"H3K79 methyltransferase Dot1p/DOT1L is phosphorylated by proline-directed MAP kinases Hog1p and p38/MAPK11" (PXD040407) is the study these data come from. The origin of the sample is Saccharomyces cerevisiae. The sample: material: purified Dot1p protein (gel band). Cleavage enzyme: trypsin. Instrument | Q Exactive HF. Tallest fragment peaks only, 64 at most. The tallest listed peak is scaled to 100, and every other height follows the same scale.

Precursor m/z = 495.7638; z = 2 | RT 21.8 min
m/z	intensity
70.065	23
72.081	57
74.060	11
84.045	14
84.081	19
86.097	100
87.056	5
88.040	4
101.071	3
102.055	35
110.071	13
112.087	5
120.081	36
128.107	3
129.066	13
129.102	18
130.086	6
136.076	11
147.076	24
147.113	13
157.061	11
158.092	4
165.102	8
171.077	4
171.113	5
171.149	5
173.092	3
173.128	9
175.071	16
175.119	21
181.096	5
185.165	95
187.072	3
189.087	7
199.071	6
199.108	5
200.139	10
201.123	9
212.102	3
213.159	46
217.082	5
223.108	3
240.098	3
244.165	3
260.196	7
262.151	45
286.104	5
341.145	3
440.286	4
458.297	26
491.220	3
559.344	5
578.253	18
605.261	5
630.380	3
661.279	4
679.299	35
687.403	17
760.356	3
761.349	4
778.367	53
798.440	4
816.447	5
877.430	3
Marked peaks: immonium V at 72.081; immonium T at 74.060; immonium L/I at 86.097; immonium N at 87.056; immonium D at 88.040; immonium R-NH3 at 112.087; y1-NH3 at 158.092; int. TS-H2O at 171.077; int. VT-CO at 173.128; y1 at 175.119; a2 at 185.165; int. TS at 189.087; int. VT at 201.123; b2 at 213.159; y2 at 262.151; y4 at 491.220; y5 at 578.253; y6 at 679.299; y7-H2O at 760.356; y7 at 778.367; y8 at 877.430
First choice: LVVTSNDSR (secure, 99%)
PTMs: none
Molecular formula: C40H71N13O16
Backbone bonds with an ion: 7 of 8
Protein: WD repeat-containing protein YMR102C (YMR102C, Q03177)
Protein positions: 444-452
Taxon: Saccharomyces cerevisiae
Neutral mass: 989.513 Da
Order not fixed by the main ion series: N6-D7